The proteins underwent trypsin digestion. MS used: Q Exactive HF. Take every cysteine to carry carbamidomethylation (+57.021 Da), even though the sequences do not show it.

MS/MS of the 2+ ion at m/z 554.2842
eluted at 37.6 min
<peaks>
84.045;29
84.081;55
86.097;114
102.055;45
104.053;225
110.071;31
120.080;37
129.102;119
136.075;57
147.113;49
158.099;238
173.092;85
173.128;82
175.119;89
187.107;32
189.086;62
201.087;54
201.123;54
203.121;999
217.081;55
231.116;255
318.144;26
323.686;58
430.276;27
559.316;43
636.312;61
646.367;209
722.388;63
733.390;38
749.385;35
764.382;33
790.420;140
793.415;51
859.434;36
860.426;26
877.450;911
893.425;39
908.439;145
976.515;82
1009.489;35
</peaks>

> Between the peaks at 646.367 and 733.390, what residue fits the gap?
Between the peaks lies a gap of 87.023, matching serine (S), for which the residue mass is 87.032.

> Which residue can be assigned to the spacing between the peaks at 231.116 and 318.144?
The step is 87.028; serine (S) has residue mass 87.032 and matches it.

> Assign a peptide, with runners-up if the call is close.
MVSGSPQFVR, very strong

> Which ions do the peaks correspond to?
a(2) at 203.121, y(8) at 877.450, b(2) at 231.116, M immonium at 104.053, y(5) at 646.367, y(7) at 790.420, y(1) at 175.119, y(9) at 976.515, y(5)++ at 323.686, y(6) at 733.390, F immonium at 120.080, y(8)-H2O at 859.434, VS internal at 187.107, Q-NH3 immonium at 84.045, b(3) at 318.144, y(8)-NH3 at 860.426
Likely co-fragmented peptide: VTDAYEAAIR (2+), giving b(2) at 201.123, y(4) at 430.276, y(5) at 559.316, y(7) at 793.415, y(8) at 908.439, y(9) at 1009.489